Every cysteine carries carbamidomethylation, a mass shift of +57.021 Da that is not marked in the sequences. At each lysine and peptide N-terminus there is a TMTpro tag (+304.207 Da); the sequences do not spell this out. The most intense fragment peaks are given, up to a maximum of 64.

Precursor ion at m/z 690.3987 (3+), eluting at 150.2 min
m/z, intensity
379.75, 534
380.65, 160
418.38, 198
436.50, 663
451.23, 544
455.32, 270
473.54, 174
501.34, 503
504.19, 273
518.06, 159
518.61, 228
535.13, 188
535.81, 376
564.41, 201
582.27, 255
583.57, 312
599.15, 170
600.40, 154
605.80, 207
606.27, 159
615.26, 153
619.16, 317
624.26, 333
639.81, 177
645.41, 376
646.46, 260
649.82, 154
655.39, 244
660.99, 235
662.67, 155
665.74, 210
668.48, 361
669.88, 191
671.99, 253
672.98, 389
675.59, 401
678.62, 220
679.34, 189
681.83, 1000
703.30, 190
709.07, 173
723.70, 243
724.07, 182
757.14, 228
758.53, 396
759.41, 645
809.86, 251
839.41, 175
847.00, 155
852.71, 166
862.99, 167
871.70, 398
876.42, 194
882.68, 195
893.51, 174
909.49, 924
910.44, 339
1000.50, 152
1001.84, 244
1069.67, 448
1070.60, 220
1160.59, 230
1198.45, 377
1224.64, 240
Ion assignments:
mz,ion
909.49,y_7
759.41,b_10++
451.23,y_3
1069.67,y_8
871.70,b_5
758.53,b_4
1198.45,y_9
645.41,b_3
910.44,y_7 isotope
455.32,y_7++
809.86,b_11++
1160.59,b_7
1070.60,y_8 isotope
418.38,b_1
882.68,b_12-H2O++
Best candidate: LVQLIECPIFTYLR, probability 0.99
Modifications: only the fixed ones; Chemical formula: C91[13C]7H158N20[15N]2O24S; Mass error: +1.3 ppm; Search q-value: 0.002; From protein: Protein VAC14 homolog (Vac14, Q80WQ2); Residues: 668-681; Protein's organism: Mus musculus; Neutral mass: 2068.174 Da; Order not shown by the fragments: V2-Q3, P8-F10, Y12-R14

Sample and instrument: In terms of species, the sample is from Mus musculus. The sample: material: retina; mixed conditions: nine mouse strains at 4, 12 and 18 months, both sexes, plus pooled carrier channel. The peptides come from proteins digested with trypsin. Instrument = Orbitrap Eclipse; fragmentation = CID. MS2 resolution: low (0.5 m/z tolerance).